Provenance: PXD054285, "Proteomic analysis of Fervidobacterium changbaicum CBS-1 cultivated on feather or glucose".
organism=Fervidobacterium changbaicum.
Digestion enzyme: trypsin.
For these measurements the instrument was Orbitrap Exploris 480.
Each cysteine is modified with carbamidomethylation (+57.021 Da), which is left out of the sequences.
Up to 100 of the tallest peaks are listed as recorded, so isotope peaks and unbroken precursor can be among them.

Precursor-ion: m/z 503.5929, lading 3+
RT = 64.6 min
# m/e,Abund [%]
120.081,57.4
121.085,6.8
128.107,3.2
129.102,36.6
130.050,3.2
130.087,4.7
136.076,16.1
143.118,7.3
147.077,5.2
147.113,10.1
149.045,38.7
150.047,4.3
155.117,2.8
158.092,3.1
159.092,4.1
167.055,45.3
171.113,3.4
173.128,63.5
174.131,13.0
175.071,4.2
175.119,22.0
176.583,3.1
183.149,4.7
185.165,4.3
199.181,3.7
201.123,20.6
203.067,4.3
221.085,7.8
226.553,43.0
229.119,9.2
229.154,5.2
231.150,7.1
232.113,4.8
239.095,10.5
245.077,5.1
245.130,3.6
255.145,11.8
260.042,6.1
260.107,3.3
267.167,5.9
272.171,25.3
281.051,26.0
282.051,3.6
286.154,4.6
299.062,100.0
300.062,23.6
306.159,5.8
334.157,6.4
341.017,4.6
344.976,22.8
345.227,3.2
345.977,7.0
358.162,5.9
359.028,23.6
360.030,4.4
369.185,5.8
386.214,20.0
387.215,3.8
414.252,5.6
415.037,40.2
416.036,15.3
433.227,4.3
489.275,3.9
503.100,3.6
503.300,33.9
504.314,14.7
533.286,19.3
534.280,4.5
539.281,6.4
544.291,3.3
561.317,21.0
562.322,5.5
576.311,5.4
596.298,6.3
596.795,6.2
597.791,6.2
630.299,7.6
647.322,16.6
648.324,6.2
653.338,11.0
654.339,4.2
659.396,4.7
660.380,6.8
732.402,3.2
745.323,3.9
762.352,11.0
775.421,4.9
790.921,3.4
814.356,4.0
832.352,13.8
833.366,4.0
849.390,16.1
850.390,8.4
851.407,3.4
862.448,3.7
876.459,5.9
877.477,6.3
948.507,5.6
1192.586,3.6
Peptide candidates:
1. KVWFVSDNFNPR (confidence 0.99)
Molecular formula: C71H101N19O18; Calculated mass: 1507.7572 Da; Mass error: -0.2 ppm; Matched intensity: 26%; Backbone bonds with an ion: 9 of 11; From protein: tRNA pseudouridine synthase A (truA, A0ABX5QPR5); Protein positions: 92-103; Organism: Fervidobacterium changbaicum; Neutral mass: 1507.757 Da
What each peak is: 175.119 (y1) | 272.171 (y2) | 386.214 (y3) | 533.286 (y4) | 647.322 (y5) | 762.352 (y6) | 849.390 (y7) | 414.252 (b3) | 561.317 (b4) | 660.380 (b5) | 862.448 (b7) | 158.092 (y1-NH3) | 255.145 (y2-NH3) | 369.185 (y3-NH3) | 630.299 (y5-NH3) | 745.323 (y6-NH3) | 832.352 (y7-NH3) | 544.291 (b4-NH3) | 120.081 (F immonium) | 159.092 (W immonium) | 121.085 (F immonium+i) | 387.215 (y3+i) | 562.322 (b4+i) | 648.324 (y5+i) | 850.390 (y7+i)